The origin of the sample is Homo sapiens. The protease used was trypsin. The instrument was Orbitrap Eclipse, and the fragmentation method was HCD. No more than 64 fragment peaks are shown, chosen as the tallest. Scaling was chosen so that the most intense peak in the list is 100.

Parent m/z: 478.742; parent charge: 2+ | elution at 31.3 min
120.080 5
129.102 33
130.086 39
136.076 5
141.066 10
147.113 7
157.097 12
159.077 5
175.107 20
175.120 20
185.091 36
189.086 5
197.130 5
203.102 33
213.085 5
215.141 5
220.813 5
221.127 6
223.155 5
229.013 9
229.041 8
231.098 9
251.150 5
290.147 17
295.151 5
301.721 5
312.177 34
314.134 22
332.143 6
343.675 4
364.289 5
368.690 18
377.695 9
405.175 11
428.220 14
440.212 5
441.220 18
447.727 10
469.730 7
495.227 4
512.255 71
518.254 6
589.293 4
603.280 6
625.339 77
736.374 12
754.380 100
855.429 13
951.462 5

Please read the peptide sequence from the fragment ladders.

Precursor m/z 478.742 at 2+ works out to 955.469 Da neutral mass.

y series, C-terminal residue first, counted from water plus a proton (19.018):
y1 175.120: +156.102 = R
y2 312.177: +137.057 = H
y3 441.220: +129.043 = E
y4 512.255: +71.035 = A
y5 625.339: +113.084 = L/I
y6 754.380: +129.041 = E
y7 855.429: +101.049 = T
Between the last y ion and the whole peptide (MH+): 101.05 = T

With a proton (1.007) as the starting point, the b ladder from the N-terminus reads:
b2 203.102: +202.095 = tentatively A + M, or T + T, order unknown
b3 332.143: +129.041 = E

The matching peptide is TTELAEHR; 955.472 Da is its calculated mass. Caveat: nothing in these steps tells L from I.

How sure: 99%
What each peak is:
175.12: y1
312.18: y2
441.22: y3
512.26: y4
625.34: y5
754.38: y6
377.70: y6^2+
855.43: y7
428.22: y7^2+
203.10: b2
332.14: b3
295.15: y2-17
495.23: y4-17
736.37: y6-18
368.69: y6-18^2+
185.09: b2-18
314.13: b3-18
175.11: a2
213.09: int TE-18
231.10: int TE